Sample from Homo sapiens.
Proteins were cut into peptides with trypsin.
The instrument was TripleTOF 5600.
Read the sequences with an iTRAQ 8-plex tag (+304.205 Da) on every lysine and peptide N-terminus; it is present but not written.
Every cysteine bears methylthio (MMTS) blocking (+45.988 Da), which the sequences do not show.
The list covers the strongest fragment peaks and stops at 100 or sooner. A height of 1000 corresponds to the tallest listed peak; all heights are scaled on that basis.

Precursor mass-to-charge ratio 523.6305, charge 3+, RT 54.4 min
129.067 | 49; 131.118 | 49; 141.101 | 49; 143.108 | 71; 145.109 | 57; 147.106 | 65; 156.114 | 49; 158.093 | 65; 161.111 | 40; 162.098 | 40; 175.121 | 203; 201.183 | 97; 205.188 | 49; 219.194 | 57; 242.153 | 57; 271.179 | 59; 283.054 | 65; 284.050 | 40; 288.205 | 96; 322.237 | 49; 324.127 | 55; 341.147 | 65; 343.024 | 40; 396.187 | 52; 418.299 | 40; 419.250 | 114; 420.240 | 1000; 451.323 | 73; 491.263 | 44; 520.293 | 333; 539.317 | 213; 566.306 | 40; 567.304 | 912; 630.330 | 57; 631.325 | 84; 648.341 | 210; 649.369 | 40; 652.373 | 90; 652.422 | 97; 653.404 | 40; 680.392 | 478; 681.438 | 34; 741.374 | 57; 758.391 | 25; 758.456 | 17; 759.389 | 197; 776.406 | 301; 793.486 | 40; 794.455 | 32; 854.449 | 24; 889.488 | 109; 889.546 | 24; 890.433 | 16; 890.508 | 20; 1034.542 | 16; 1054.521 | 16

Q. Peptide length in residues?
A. Number of residues: 10.

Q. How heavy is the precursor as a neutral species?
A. 1567.870 Da, from (m/z − 1.00728) × 3.

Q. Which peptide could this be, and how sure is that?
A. DFLLQQTMLR
Assignment confidence: 99%

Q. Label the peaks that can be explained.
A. 175.121: y1; 288.205: y2; 419.250: y3; 520.293: y4; 648.341: y5; 776.406: y6; 889.488: y7; 420.240: b1; 567.304: b2; 680.392: b3; 793.486: b4; 158.093: y1-NH3; 271.179: y2-NH3; 630.330: y5-H2O; 631.325: y5-NH3; 758.391: y6-H2O; 759.389: y6-NH3; 539.317: a2

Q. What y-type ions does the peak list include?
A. y1, y2, y3, y4, y5, y6 and y7.